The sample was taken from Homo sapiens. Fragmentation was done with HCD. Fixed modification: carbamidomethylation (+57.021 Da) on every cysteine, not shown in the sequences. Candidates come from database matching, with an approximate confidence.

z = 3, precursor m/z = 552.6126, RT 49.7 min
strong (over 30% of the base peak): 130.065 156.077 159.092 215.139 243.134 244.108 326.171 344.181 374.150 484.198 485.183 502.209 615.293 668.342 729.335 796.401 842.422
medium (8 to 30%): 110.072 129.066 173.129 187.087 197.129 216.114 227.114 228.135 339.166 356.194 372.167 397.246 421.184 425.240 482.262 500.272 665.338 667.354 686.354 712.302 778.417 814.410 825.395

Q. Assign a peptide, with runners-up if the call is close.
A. LETVGWQLNLQM(ox)AH
Match confidence: high
Next best: nothing close

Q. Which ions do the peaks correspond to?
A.
110.072  imm H
156.077  y1
159.092  imm W
215.139  a2
216.114  GW-28 internal
227.114  y2
228.135  LN internal
243.134  b2
244.108  GW internal
326.171  b3-18
344.181  b3
356.194  QLN internal
372.167  GWQ internal
374.150  y3
425.240  b4-18
482.262  b5-18
484.198  y4-18
485.183  y4-17
500.272  b5
502.209  y4
615.293  y5
665.338  y6-64
668.342  b6-18
686.354  b6
729.335  y6
778.417  y7-64
796.401  b7-18
814.410  b7
825.395  y7-17
842.422  y7

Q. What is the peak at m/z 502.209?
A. The identity of the m/z 502.209 peak is y4: the last 4 residues (QMAH), charge 1+.

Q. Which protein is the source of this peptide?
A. COMM domain-containing protein 10 (COMMD10, Q9Y6G5), residues 134 to 147.